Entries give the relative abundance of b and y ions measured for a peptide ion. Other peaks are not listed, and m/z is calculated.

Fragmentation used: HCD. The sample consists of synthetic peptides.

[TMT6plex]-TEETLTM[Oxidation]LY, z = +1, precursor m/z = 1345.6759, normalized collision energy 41
331.22 / 340 = b1, 460.26 / 589 = b2,
589.30 / 999 = b3, 690.35 / 799 = b4,
803.43 / 300 = b5, 904.48 / 160 = b6

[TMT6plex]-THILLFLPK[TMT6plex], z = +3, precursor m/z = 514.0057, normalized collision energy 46
234.64 / 100 = b2++, 237.17 / 70 = y2++,
291.18 / 220 = b3++, 331.22 / 130 = b1,
347.73 / 110 = b4++, 376.28 / 270 = y1,
404.27 / 10 = b5++, 468.28 / 999 = b2,
473.33 / 649 = y2, 581.36 / 360 = b3,
586.41 / 30 = y3, 694.44 / 160 = b4,
733.48 / 10 = y4, 807.53 / 40 = b5

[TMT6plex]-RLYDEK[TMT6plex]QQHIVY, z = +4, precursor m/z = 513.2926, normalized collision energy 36
182.08 / 70 = y1, 281.15 / 60 = y2,
389.23 / 100 = b4++, 421.92 / 80 = b6+++,
453.75 / 20 = b5++, 464.61 / 260 = b7+++,
507.29 / 999 = b8+++, 552.98 / 519 = b9+++,
590.67 / 20 = b10+++, 632.38 / 40 = b6++,
696.41 / 150 = b7++, 760.44 / 330 = b8++,
777.45 / 50 = b4, 828.96 / 30 = b9++,
906.49 / 10 = b5

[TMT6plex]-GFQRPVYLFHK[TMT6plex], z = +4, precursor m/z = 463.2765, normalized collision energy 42
257.17 / 360 = y2++, 287.19 / 80 = b1,
330.71 / 30 = y3++, 359.71 / 210 = b4++,
376.28 / 999 = y1, 408.24 / 70 = b5++,
434.26 / 120 = b2, 457.77 / 360 = b6++,
468.78 / 10 = y5++, 513.33 / 400 = y2,
539.31 / 490 = b7++, 562.32 / 80 = b3,
595.85 / 180 = b8++, 660.40 / 100 = y3,
669.38 / 50 = b9++, 718.42 / 10 = b4,
773.49 / 20 = y4, 914.54 / 30 = b6,
1077.60 / 30 = b7

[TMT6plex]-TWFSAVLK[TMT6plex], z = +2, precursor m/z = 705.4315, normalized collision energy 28
331.22 / 999 = b1, 376.28 / 749 = y1,
489.36 / 709 = y2, 517.30 / 500 = b2,
588.43 / 450 = y3, 659.47 / 440 = y4,
664.37 / 589 = b3, 746.50 / 719 = y5,
751.40 / 360 = b4, 822.43 / 350 = b5,
893.57 / 509 = y6, 921.50 / 490 = b6,
1034.59 / 300 = b7, 1079.65 / 490 = y7

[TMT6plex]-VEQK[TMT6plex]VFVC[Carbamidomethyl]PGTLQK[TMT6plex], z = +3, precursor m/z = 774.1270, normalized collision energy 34
329.24 / 180 = b1, 376.28 / 410 = y1,
436.77 / 270 = y6++, 458.28 / 170 = b2,
472.30 / 320 = b4++, 504.33 / 360 = y2,
516.79 / 110 = y7++, 521.84 / 539 = b5++,
586.34 / 70 = b3, 595.37 / 999 = b6++,
617.42 / 230 = y3, 644.91 / 689 = b7++,
718.47 / 100 = y4, 724.92 / 699 = b8++,
775.49 / 170 = y5, 801.96 / 90 = b10++,
852.48 / 90 = b11++, 868.02 / 30 = y11++,
872.54 / 659 = y6, 909.02 / 40 = b12++,
932.05 / 50 = y12++, 943.60 / 50 = b4,
973.05 / 40 = b13++, 996.57 / 80 = y13++,
1032.57 / 230 = y7, 1042.67 / 50 = b5,
1131.64 / 80 = y8, 1189.73 / 50 = b6,
1278.71 / 50 = y9, 1288.80 / 50 = b7,
1377.78 / 20 = y10, 1448.83 / 30 = b8

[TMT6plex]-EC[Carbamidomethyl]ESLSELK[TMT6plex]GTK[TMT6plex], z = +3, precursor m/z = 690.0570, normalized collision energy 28
359.21 / 490 = b1, 376.28 / 360 = y1,
446.31 / 290 = y4++, 477.32 / 180 = y2,
502.85 / 999 = y5++, 519.24 / 130 = b2,
534.34 / 729 = y3, 567.37 / 140 = y6++,
610.88 / 430 = y7++, 648.29 / 290 = b3,
667.43 / 210 = y8++, 710.94 / 719 = y9++,
735.32 / 190 = b4, 767.91 / 899 = b9++,
775.46 / 110 = y10++, 796.42 / 150 = b10++,
846.95 / 200 = b11++, 848.40 / 160 = b5,
855.48 / 599 = y11++, 891.60 / 160 = y4,
935.43 / 90 = b6, 1064.48 / 280 = b7

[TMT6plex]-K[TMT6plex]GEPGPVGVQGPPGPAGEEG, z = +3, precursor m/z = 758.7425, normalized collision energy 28
205.08 / 30 = y2, 334.12 / 20 = y3,
387.25 / 30 = b3++, 391.15 / 30 = y4,
559.24 / 120 = y6, 562.35 / 90 = b7++,
587.43 / 30 = b1, 590.86 / 170 = b8++,
616.26 / 20 = y7, 640.39 / 280 = b9++,
704.42 / 539 = b10++, 713.31 / 80 = y8,
732.93 / 999 = b11++, 773.49 / 50 = b3,
781.46 / 160 = b12++, 810.36 / 160 = y9,
858.50 / 390 = b14++, 867.38 / 100 = y10,
942.54 / 120 = b16++, 971.05 / 40 = b17++,
1035.57 / 50 = b18++

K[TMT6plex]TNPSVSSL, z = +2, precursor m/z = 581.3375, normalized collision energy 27
132.10 / 79 = y1, 219.13 / 329 = y2,
306.17 / 473 = y3, 335.71 / 131 = b4++,
379.22 / 315 = b5++, 405.23 / 92 = y4,
428.76 / 381 = b6++, 459.31 / 158 = b2,
472.27 / 539 = b7++, 573.36 / 986 = b3,
589.32 / 408 = y6, 757.44 / 276 = b5,
856.51 / 999 = b6, 943.54 / 158 = b7